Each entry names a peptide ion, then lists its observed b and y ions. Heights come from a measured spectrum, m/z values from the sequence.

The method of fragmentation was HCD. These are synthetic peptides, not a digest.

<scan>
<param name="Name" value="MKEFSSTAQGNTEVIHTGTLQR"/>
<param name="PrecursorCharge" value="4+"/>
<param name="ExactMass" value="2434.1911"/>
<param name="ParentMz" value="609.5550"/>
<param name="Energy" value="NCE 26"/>
<mz_array>175.1190 260.1427 406.1864 406.7223 418.8982 441.7049 463.2643 505.7342 512.7985 517.3093 518.6059 536.2537 542.2849 574.3307 575.9675 577.3198 591.2664 623.2858 627.8437 675.3784 684.8651 710.3178 713.3759 777.4052 811.3655 812.4373 812.9237 882.4026 925.5214 950.4796 1010.4612</mz_array>
<intensity_array>50 30 50 50 30 20 50 60 50 20 120 30 50 40 30 150 210 50 200 90 210 60 999 410 140 120 170 120 60 30 40</intensity_array>
<label>"y1" "b2" "b7++" "y7++" "y11+++" "b8++" "y8++" "b9++" "y9++" "y4" "y14+++" "b4" "y15+++" "y5" "y16+++" "y10++" "b11++" "b5" "y11++" "y6" "y12++" "b6" "y13++" "y14++" "b7" "y7" "y15++" "b8" "y8" "y18++" "b9"</label>
</scan>

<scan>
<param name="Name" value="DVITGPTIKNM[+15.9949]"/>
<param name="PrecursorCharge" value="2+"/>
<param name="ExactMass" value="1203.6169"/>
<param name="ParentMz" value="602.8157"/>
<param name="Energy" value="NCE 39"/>
<mz_array>166.0532 215.1026 280.0962 328.1867 360.1915 388.7022 408.1911 429.2344 439.2260 486.2558 521.2752 622.3229 719.3756 776.3971 797.4404 877.4448 990.5289</mz_array>
<intensity_array>110 999 290 180 240 30 689 90 20 10 250 150 260 270 10 230 30</intensity_array>
<label>"y1" "b2" "y2" "b3" "y6++" "y7++" "y3" "b4" "y8++" "b5" "y4" "y5" "y6" "y7" "b8" "y8" "y9"</label>
</scan>

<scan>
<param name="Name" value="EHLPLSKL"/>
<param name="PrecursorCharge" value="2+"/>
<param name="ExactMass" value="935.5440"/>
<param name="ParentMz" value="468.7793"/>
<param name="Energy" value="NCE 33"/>
<mz_array>132.1019 260.1969 267.1088 347.2289 380.1928 403.2320 404.2580 460.3130 477.2456 557.3657 590.3297 670.4498 677.3617 805.4567</mz_array>
<intensity_array>130 180 999 250 819 70 80 20 20 709 60 240 50 20</intensity_array>
<label>"y1" "y2" "b2" "y3" "b3" "b7++" "y7++" "y4" "b4" "y5" "b5" "y6" "b6" "b7"</label>
</scan>

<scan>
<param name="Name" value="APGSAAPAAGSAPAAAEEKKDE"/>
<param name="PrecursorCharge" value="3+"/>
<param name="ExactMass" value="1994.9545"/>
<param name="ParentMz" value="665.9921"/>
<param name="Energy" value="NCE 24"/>
<mz_array>169.0972 226.1186 263.0874 313.1506 384.1878 391.1823 424.7034 455.2249 460.2220 519.2773 544.2669 579.7855 623.3148 648.3199 651.8123 687.3308 694.3519 722.8494 751.3734 771.3757 777.3625 806.8943 838.4053 842.4128 848.3996 867.4445 885.9288 909.4424 914.4396 919.4367 962.9660 990.4738 1087.5266</mz_array>
<intensity_array>100 30 20 90 150 30 20 290 20 30 330 40 60 20 60 40 30 30 10 999 30 260 40 140 60 20 60 120 240 40 20 20 130</intensity_array>
<label>"b2" "b3" "y2" "b4" "b5" "y3" "y7++" "b6" "y8++" "y4" "y10++" "y11++" "b8" "y5" "y13++" "y14++" "b9" "y15++" "b10" "y16++" "y6" "y17++" "b11" "y18++" "y7" "b20++" "y19++" "b12" "y20++" "y8" "y21++" "y9" "y10"</label>
</scan>

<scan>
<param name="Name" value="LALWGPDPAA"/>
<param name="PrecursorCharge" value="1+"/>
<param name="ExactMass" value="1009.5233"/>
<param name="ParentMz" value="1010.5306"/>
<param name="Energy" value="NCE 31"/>
<mz_array>161.0921 185.1284 258.1448 298.2125 373.1718 470.2245 484.2918 527.2460 541.3133 638.3661 713.3253 753.3930 826.4094 921.4828</mz_array>
<intensity_array>10 100 999 120 80 260 70 340 100 20 190 20 30 20</intensity_array>
<label>"y2" "b2" "y3" "b3" "y4" "y5" "b4" "y6" "b5" "b6" "y7" "b7" "y8" "b9"</label>
</scan>

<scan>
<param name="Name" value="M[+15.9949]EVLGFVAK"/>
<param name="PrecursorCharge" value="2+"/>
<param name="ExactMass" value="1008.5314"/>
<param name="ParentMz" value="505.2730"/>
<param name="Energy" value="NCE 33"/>
<mz_array>147.1128 218.1499 261.1577 277.0853 317.2183 317.6998 376.1537 464.2867 489.2378 521.3082 634.3923 693.3276 733.4607 792.3961 862.5033</mz_array>
<intensity_array>549 549 110 539 210 20 619 130 20 739 999 30 629 20 190</intensity_array>
<label>"y1" "y2" "y5++" "b2" "y3" "y6++" "b3" "y4" "b4" "y5" "y6" "b6" "y7" "b7" "y8"</label>
</scan>

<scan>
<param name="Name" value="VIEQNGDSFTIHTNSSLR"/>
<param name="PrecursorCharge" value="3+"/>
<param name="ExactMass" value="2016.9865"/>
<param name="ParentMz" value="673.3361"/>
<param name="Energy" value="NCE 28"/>
<mz_array>175.1190 213.1598 342.2024 407.7119 462.2671 514.7778 576.3100 584.3038 588.3120 631.8280 641.3253 677.3577 689.3415 717.8522 774.8737 814.4166 822.3867 838.9030 903.4243 927.5007 959.9663 1028.5483 1175.6167 1262.6488 1434.6971 1548.7401</mz_array>
<intensity_array>74 426 74 92 37 148 111 74 111 333 111 259 111 444 684 518 19 314 999 148 92 166 55 111 19 19</intensity_array>
<label>"y1" "b2" "b3" "y7++" "y4" "y9++" "y5" "b5" "y10++" "y11++" "b6" "y6" "y12++" "y13++" "y14++" "y7" "b15++" "y15++" "y16++" "y8" "y17++" "y9" "y10" "y11" "y13" "y14"</label>
</scan>

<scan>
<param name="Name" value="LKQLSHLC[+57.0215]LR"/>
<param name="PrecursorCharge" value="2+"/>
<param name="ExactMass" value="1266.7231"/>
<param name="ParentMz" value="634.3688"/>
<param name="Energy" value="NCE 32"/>
<mz_array>175.1190 242.1863 288.2030 370.2449 393.2080 448.2337 449.7500 483.3289 513.7793 561.3177 570.3610 577.8268 698.3766 707.4199 785.4087 898.4927 1026.5513</mz_array>
<intensity_array>280 390 60 420 50 240 40 90 310 290 50 519 360 70 909 849 999</intensity_array>
<label>"y1" "b2" "y2" "b3" "y6++" "y3" "y7++" "b4" "y8++" "y4" "b5" "y9++" "y5" "b6" "y6" "y7" "y8"</label>
</scan>

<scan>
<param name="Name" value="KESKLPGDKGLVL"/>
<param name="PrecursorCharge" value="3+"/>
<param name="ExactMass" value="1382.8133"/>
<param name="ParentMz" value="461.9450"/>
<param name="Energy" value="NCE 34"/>
<mz_array>132.1019 173.0921 231.1703 258.1448 293.6816 345.1768 399.7396 428.2322 473.2718 492.2797 520.7904 529.3708 563.8452 577.3324 586.3559 626.8666 644.3978 701.4192 798.4720 855.4570 911.5560 1040.5735</mz_array>
<intensity_array>999 19 296 111 148 203 315 37 407 92 296 55 203 315 296 111 37 130 481 74 37 37</intensity_array>
<label>"y1" "b3++" "y2" "b2" "b5++" "b3" "y8++" "b8++" "b4" "b9++" "b10++" "y5" "y11++" "b11++" "b5" "b12++" "y6" "y7" "y8" "b8" "y9" "b10"</label>
</scan>